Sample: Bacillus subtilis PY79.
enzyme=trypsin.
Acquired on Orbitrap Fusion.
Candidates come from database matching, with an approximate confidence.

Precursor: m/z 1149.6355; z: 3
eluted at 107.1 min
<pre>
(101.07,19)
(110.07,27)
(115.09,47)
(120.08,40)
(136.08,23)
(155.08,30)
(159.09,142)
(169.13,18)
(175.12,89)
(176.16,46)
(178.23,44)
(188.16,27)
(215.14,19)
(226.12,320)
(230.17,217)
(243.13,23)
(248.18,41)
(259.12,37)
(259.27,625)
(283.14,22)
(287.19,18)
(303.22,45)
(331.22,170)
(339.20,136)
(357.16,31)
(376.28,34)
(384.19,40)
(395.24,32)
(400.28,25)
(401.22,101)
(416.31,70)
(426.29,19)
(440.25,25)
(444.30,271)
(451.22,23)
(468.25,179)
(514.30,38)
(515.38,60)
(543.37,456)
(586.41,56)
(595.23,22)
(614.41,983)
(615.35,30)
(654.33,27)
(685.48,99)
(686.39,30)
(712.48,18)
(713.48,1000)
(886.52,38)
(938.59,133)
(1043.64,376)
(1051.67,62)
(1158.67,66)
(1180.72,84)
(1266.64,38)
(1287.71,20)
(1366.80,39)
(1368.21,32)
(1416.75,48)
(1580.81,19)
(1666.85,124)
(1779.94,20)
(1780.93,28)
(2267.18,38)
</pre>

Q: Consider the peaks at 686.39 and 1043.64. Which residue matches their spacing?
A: Observed difference: 357.25. Matching residue: lysine (K) with a TMT 6/10/11-plex tag. Residue mass: 357.26.

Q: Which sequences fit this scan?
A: [TMT6plex]-TLVAVPQLEWSTIISYEEDK[TMT6plex]ATLPER, probability 99%

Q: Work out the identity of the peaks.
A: 101.07 (Q immonium), 136.08 (Y immonium), 159.09 (W immonium), 175.12 (y1), 215.14 (int TI), 226.12 (int PQ), 230.17 (cleaved tag), 243.13 (int LE), 303.22 (a1), 331.22 (b1), 339.20 (int PQL), 384.19 (y3-NH3), 401.22 (y3), 416.31 (a2), 426.29 (b2-H2O), 444.30 (b2), 468.25 (int PQLE), 514.30 (y4), 515.38 (a3), 543.37 (b3), 586.41 (a4), 614.41 (b4), 615.35 (y5), 654.33 (int PQLEW), 685.48 (a5), 686.39 (y6), 713.48 (b5), 938.59 (b7), 1043.64 (y7), 1051.67 (b8), 1158.67 (y8), 1180.72 (b9), 1287.71 (y9), 1366.80 (b10), 1416.75 (y10), 1666.85 (y12), 1779.94 (y13), 1780.93 (y13 iso1), 2267.18 (y17)